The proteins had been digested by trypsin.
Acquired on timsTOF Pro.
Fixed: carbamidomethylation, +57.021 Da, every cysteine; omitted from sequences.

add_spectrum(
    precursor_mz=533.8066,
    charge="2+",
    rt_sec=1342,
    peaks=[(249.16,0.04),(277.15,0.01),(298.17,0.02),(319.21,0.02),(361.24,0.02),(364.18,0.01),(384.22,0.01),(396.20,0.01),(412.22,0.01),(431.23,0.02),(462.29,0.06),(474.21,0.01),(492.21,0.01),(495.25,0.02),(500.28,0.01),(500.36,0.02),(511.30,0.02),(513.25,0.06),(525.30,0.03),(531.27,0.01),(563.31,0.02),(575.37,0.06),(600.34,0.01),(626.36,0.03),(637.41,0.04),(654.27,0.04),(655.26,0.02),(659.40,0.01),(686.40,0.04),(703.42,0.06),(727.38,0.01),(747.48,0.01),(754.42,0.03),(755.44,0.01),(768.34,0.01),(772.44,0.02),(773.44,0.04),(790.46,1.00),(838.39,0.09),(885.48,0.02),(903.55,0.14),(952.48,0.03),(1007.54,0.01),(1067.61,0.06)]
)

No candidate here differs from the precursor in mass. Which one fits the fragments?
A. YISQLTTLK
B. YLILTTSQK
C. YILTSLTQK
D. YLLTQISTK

Option: A; peptide: YISQLTTLK.

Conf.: confident, 99%
Peaks accounted for: 790.46 [y(7)], 903.55 [y(8)], 575.37 [y(5)], 462.29 [y(4)], 703.42 [y(6)], 249.16 [a(2)], 773.44 [y(7)-NH3], 686.40 [y(6)-NH3], 525.30 [precursor-NH3++], 361.24 [y(3)], 772.44 [y(7)-H2O], 364.18 [b(3)], 277.15 [b(2)]